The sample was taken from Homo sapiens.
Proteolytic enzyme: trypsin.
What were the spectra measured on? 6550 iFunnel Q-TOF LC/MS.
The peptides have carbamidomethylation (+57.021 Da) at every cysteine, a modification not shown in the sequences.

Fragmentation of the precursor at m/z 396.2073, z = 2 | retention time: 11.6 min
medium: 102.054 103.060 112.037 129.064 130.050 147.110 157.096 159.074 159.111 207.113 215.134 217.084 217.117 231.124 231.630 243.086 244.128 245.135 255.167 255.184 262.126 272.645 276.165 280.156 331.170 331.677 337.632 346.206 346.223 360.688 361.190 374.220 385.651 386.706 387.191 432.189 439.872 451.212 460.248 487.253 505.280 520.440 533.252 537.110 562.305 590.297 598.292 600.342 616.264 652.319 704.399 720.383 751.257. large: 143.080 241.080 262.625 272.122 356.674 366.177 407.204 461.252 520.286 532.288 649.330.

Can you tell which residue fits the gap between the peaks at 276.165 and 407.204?
Observed 131.039, residue mass 131.040, matched to methionine (M).

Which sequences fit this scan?
AAELMTR (high, 99%)

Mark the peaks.
102.054 -> imm. E, 143.080 -> b2, 244.128 -> a3, 272.122 -> b3, 276.165 -> y2, 360.688 -> y6^2, 407.204 -> y3, 520.286 -> y4, 649.330 -> y5

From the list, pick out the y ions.
y2, y3, y4, y5 and y6.

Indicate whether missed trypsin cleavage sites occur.
No missed cleavages.

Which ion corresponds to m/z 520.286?
You are looking at y4 at m/z 520.286, which corresponds to the last 4 residues (LMTR), charge 1+.

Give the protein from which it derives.
Afadin (AFDN, P55196), residues 1074 to 1080.